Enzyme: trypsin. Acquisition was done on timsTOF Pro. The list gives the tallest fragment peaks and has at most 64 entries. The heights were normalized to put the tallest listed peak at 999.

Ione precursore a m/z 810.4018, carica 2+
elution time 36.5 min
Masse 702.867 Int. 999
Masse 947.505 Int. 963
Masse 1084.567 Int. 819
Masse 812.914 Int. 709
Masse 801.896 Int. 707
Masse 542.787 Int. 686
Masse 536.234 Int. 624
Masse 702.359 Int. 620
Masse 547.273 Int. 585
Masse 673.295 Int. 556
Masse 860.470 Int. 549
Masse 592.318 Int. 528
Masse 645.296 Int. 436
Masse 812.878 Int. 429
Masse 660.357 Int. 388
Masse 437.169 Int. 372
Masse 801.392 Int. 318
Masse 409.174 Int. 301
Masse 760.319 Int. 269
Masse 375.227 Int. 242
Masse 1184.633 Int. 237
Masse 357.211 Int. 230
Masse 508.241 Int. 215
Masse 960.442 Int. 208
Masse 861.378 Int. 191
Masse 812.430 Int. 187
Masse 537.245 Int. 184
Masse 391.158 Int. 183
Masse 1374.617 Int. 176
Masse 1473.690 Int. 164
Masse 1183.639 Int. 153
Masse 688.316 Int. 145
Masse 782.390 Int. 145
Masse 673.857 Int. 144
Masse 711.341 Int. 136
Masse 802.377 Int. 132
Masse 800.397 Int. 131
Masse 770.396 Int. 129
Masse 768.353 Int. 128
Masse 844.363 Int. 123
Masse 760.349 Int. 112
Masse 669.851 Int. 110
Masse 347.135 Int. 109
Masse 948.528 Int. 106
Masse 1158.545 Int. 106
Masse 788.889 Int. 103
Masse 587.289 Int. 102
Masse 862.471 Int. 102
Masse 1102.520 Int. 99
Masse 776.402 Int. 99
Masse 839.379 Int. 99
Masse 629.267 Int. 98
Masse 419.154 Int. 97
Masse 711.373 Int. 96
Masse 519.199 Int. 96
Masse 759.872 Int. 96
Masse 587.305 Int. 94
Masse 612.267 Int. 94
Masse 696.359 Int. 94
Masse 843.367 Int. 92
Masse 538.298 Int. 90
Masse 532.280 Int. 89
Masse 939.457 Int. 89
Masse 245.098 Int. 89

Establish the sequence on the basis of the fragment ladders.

Precursor neutral mass is 1618.789 Da (m/z 810.4018, charge state 2+).

Series: y; read from: C-terminus; start: water plus a proton (19.018):
y? 375.227: +356.209 = an open gap
y? 547.273: +172.046 = perhaps D + G (order unknown)
y? 660.357: +113.084 = L/I
y? 860.470: +200.113 = perhaps L/I + S, or T + V (order unknown)
y? 947.505: +87.035 = S
y? 1084.567: +137.062 = H
y? 1183.639: +99.072 = V
Interval from the last y ion to the full peptide (MH+): 436.16 = an open gap

The b series is read from the N-terminus and starts from a proton (1.007):
b? 437.169: +436.162 = an open gap
b? 536.234: +99.065 = V
b? 673.295: +137.061 = H
b? 760.319: +87.024 = S
b? 861.378: +101.059 = T
b? 960.442: +99.064 = V
b? 1374.617: +414.175 = an open gap
b? 1473.690: +99.073 = V
Difference between MH+ less water and the last b ion: 128.10 = K

b 1374.617 plus y 375.227 differs from the neutral mass plus two protons by 129.04 = E

Combined: <436.162>VHSTVL<172.046>EVK. These steps give only the mass of each gap. Read L as L or I.

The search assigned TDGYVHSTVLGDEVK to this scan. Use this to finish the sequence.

436.162 Da is TDGY, whose residues add up to 436.159.
172.046 Da is GD, whose residues add up to 172.048.
Calculated mass 1618.784 Da; observed 1618.789 Da.

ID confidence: high, 99%
Fragment matches: 357.211 y3-H2O, 375.227 y3, 409.174 a4, 419.154 b4-H2O, 437.169 b4, 508.241 a5, 536.234 b5, 542.787 y10^2, 547.273 y5, 592.318 y11^2, 645.296 a6, 660.357 y6, 673.295 b6, 673.857 y12^2, 702.359 y13^2, 702.867 y13^2 iso1, 759.872 y14^2, 760.319 b7, 801.392 precursor-H2O^2, 801.896 precursor-NH3^2, 843.367 b8-H2O, 860.470 y8, 861.378 b8, 947.505 y9, 960.442 b9, 1084.567 y10, 1183.639 y11, 1374.617 b13, 1473.690 b14